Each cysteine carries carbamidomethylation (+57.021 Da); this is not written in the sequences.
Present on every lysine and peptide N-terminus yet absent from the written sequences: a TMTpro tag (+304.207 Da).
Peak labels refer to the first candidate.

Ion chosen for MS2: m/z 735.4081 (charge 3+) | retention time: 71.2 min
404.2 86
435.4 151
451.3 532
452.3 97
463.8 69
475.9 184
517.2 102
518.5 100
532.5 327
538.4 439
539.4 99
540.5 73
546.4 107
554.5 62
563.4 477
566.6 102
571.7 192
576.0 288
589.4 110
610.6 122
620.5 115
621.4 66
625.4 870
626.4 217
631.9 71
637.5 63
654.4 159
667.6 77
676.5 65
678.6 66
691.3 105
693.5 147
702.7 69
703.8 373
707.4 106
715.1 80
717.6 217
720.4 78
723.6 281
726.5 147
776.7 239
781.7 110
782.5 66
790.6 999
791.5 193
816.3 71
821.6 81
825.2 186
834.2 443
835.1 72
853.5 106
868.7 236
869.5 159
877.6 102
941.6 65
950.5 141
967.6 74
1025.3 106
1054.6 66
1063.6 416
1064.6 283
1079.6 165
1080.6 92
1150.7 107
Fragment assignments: y1 at 451.3, y2 at 538.4, y3 at 625.4, y5 at 853.5, y6 at 967.6, y7 at 1054.6, y8++ at 571.7, b3 at 546.4, b4 at 693.5, b5 at 821.6, b6 at 950.5, b7 at 1063.6, b7++ at 532.5, b8 at 1150.7, b8++ at 576.0, b10++ at 676.5, b12++ at 790.6, b13++ at 834.2, y4-H2O at 720.4, b9-H2O++ at 610.6, b10-H2O++ at 667.6, b12-H2O++ at 781.7, b14-H2O++ at 868.7, b14++ or y13-H2O++ at 877.6, y1 M+1 at 452.3, y2 M+1 at 539.4, y3 M+1 at 626.4, b7 M+1 at 1064.6
First choice: GALFQEISSNDISSK [0.99]
PTMs: only the fixed ones
Chemical formula: C84[13C]14H160N20[15N]4O32
Precursor mass error: +2.0 ppm
Matched intensity: 58%
Bonds covered: 11 of 14
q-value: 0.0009
Species: Homo sapiens
Neutral mass: 2203.202 Da
Residues the ladder does not order: G1-L3, D11-I12

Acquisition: The biological material was derived from Homo sapiens. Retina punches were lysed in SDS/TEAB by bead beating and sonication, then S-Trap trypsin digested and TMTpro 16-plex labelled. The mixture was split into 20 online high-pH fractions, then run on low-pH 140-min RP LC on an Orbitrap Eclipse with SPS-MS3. Sample conditions: material: retina (macular punch inferior to fovea); mixed in multiplex: post-mortem interval 12 h and 18 h, 7 donors; fraction: high pH fraction 29% acetonitrile. The protein sample was treated with trypsin for digestion. Spectra were recorded on Orbitrap Eclipse using CID fragmentation. Fragments were measured at unit resolution, so match them within 0.5 m/z.